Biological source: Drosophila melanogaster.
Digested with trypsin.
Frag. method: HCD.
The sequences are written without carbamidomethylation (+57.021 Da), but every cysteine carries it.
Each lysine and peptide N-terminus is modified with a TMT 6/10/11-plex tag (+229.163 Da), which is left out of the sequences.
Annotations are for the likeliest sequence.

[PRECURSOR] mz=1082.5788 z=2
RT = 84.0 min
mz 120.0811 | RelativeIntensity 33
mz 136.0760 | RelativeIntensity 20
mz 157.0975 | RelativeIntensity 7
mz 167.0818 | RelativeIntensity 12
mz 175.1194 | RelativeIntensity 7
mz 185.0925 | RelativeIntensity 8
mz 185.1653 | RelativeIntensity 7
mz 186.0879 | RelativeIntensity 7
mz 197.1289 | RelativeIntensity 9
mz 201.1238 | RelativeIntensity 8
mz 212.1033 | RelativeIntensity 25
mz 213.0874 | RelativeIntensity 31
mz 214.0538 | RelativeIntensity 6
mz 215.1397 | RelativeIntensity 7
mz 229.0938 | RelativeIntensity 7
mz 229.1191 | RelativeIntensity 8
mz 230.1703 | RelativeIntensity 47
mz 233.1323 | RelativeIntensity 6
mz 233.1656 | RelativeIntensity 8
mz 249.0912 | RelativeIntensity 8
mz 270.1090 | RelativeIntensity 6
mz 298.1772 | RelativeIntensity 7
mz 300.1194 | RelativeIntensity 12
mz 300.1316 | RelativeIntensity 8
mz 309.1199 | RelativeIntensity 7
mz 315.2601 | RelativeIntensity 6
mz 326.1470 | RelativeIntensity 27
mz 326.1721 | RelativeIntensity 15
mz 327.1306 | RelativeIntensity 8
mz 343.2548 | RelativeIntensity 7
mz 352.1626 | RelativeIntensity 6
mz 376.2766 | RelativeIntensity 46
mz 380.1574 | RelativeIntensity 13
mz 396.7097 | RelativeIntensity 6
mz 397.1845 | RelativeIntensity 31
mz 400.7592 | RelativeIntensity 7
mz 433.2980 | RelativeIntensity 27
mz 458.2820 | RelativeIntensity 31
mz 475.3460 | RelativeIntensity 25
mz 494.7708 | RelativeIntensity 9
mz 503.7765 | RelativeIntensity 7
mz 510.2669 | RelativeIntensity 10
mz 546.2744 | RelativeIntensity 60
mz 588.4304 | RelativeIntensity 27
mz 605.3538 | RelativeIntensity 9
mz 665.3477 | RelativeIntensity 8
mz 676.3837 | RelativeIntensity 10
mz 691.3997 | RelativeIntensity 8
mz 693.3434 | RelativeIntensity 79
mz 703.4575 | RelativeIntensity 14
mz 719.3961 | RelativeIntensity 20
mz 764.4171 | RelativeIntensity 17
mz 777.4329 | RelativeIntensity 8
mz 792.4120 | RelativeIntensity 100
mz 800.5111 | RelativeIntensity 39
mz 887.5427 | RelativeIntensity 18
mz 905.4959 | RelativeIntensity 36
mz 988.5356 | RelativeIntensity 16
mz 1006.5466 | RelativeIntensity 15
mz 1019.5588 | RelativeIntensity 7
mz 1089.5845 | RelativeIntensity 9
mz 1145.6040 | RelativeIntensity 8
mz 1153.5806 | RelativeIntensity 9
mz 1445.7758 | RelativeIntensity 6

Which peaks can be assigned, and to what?
imm. F at 120.0811, cleaved tag at 230.1703, a1+ at 315.2601, b1+ at 343.2548, y1+ at 376.2766, y2+ at 433.2980, b2+ at 458.2820, b3+ at 605.3538, y5+ at 676.3837, a4+ at 691.3997, b4+ at 719.3961, y6+ at 777.4329, y8+ at 1019.5588, b8+ at 1145.6040, y12+ at 1445.7758

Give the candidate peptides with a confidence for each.
LDFNPLTDELTGADGK
Est. probability: 99%
Runners-up: n/a

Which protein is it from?
Aconitate hydratase, mitochondrial (mAcon1, Q9VIE8), residues 513 to 528.